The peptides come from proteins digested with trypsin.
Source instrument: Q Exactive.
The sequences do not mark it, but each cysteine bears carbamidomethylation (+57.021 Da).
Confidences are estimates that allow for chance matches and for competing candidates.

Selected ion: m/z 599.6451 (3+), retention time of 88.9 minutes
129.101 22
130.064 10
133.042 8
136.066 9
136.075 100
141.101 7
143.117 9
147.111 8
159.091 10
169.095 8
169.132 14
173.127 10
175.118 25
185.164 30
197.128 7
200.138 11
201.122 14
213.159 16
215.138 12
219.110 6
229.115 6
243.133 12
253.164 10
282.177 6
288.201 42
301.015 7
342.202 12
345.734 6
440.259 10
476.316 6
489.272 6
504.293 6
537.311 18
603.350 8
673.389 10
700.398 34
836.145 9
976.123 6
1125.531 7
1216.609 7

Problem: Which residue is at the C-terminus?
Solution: That is arginine (R).

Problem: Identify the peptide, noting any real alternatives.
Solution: VIEIAFTCYPVTDLR
Confidence in the match: 99%

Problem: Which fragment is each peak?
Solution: 133.042 = C(cam) immonium, 136.075 = Y immonium, 169.132 = internal-PV-CO, 173.127 = internal-VT-CO, 175.118 = y1, 185.164 = a2, 197.128 = internal-PV, 201.122 = internal-VT, 213.159 = b2, 215.138 = internal-IE-CO, 219.110 = internal-AF, 243.133 = internal-IE, 288.201 = y2, 342.202 = b3, 603.350 = y5, 673.389 = b6, 700.398 = y6

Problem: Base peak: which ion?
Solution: The signal at m/z 136.075 corresponds to Y immonium, namely the immonium ion of tyrosine.

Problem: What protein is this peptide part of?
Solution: Putative Lactoylglutathione lyase (NITMOv2_0453, A0A0K2G7P0), residues 3 to 17.

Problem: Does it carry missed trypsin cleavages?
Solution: Missed cleavages: none.

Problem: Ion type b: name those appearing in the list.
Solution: b2, b3 and b6.